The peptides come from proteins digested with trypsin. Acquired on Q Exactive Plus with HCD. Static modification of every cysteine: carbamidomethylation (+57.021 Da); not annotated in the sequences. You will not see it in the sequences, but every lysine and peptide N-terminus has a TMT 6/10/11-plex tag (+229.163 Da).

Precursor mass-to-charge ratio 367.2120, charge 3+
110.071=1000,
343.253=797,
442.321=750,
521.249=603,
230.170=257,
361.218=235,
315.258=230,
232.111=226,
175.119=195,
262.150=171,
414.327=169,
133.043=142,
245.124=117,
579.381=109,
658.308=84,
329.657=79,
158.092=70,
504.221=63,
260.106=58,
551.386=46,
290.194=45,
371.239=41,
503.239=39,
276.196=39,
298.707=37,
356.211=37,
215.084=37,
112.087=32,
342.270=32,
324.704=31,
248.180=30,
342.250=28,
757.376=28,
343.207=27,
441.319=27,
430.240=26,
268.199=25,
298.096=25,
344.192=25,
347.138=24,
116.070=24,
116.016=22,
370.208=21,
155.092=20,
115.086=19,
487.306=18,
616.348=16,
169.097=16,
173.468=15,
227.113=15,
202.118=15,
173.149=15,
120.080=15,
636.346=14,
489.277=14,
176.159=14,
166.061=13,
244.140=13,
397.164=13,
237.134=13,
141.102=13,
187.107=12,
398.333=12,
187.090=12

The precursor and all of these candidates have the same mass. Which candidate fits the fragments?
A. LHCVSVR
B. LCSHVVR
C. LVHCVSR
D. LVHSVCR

C fits best. Counting the matched b and y ions gives 5 for A, 3 for B, 12 for C and 9 for D.

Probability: 99%
Fragment matches:
mz,ion
110.071,imm H
343.253,b(1)
442.321,b(2)
521.249,y(4)
230.170,tag ion
361.218,y(3)
315.258,a(1)
232.111,int. CV-CO
175.119,y(1)
262.150,y(2)
414.327,a(2)
133.043,imm C(cam)
245.124,y(2)-NH3
579.381,b(3)
658.308,y(5)
329.657,y(5)++
158.092,y(1)-NH3
504.221,y(4)-NH3
260.106,int. CV
551.386,a(3)
290.194,b(3)++
503.239,y(4)-H2O
112.087,imm R-NH3
757.376,y(6)
343.207,y(3)-H2O
298.096,int. HC
344.192,y(3)-NH3
347.138,int. CVS
370.208,b(4)++
169.097,int. VS-H2O
244.140,y(2)-H2O
397.164,int. VHC
237.134,int. VH
187.107,int. VS